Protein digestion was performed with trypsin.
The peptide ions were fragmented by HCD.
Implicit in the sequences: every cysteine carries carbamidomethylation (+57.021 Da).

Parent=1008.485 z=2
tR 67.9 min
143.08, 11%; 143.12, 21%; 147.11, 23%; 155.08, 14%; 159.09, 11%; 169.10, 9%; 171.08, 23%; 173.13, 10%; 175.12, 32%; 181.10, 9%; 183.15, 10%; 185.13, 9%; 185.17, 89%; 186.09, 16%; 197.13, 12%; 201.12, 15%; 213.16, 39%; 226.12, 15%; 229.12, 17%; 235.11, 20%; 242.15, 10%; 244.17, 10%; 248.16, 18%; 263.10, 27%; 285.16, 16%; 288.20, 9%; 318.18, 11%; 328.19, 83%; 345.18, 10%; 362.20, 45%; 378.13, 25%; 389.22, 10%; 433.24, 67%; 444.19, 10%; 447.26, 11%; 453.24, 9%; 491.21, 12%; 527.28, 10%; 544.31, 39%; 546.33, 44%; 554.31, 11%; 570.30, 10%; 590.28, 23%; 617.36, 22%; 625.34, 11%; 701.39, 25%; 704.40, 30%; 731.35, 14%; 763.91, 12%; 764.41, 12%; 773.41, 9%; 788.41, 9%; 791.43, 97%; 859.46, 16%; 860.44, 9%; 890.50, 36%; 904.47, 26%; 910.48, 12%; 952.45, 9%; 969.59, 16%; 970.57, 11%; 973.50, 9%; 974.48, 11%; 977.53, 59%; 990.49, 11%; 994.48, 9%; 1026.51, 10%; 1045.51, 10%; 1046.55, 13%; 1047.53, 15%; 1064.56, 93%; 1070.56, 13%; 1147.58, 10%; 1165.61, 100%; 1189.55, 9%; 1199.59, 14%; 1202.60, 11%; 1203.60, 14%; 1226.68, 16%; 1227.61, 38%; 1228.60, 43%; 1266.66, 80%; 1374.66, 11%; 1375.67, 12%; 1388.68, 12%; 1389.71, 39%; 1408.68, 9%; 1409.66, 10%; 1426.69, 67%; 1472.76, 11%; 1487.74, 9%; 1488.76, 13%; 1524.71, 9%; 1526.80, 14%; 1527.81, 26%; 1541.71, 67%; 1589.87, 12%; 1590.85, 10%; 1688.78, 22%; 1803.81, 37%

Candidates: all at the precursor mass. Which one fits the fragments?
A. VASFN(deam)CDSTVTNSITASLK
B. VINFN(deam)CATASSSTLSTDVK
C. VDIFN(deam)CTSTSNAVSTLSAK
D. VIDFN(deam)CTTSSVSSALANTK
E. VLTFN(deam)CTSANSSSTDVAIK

Answer: D

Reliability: almost certain, 99%
Peak labels: y1 at 147.11 | y2 at 248.16 | y3 at 362.20 | y4 at 433.24 | y5 at 546.33 | y6 at 617.36 | y7 at 704.40 | y8 at 791.43 | y9 at 890.50 | y10 at 977.53 | y11 at 1064.56 | y12 at 1165.61 | y13 at 1266.66 | y14 at 1426.69 | y15 at 1541.71 | y16 at 1688.78 | y17 at 1803.81 | b2 at 213.16 | b3 at 328.19 | b5 at 590.28 | y3-NH3 at 345.18 | y8-H2O at 773.41 | y11-H2O at 1046.55 | y11-NH3 at 1047.53 | y14-H2O at 1408.68 | y14-NH3 at 1409.66 | a2 at 185.17 | internal-AL at 185.13 | internal-AN at 186.09 | internal-ID-CO at 201.12 | internal-ID at 229.12 | internal-DF at 263.10 | internal-DFN(deam) at 378.13 | internal-IDFN(deam) at 491.21